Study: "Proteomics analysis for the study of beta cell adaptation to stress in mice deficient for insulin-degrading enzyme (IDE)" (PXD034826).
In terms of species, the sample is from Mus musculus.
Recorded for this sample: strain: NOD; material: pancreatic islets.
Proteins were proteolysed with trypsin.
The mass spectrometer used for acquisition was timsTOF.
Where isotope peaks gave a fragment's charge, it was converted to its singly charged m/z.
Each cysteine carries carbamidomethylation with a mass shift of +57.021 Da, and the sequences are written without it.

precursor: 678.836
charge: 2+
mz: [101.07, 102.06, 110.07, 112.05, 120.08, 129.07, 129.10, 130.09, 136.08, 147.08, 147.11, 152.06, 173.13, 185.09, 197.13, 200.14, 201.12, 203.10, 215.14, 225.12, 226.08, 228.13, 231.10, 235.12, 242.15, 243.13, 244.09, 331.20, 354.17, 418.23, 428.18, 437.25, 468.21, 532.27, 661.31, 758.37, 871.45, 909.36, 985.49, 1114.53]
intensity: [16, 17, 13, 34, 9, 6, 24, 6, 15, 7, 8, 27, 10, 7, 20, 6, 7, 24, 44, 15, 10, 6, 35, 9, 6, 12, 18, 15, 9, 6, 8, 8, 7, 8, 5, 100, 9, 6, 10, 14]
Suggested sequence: EIQ(+0.98)NLPENSPSK, probability 0.98
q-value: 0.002
Species: Mus musculus
Fragment assignments: y1 at 147.11 | y3 at 331.20 | y4 at 418.23 | y5 at 532.27 | y6 at 661.31 | y7 at 758.37 | y8 at 871.45 | y9 at 985.49 | y10 at 1114.53 | b2 at 243.13 | y1-H2O at 129.10 | y1-NH3 at 130.09 | b2-H2O at 225.12 | b3-H2O at 354.17 | b4-H2O at 468.21 | a1 at 102.06 | a2 at 215.14 | int. SP at 185.09 | int. NL-CO at 200.14 | int. NL at 228.13 | int. Q(+0.98)N at 244.09 | int. PENS at 428.18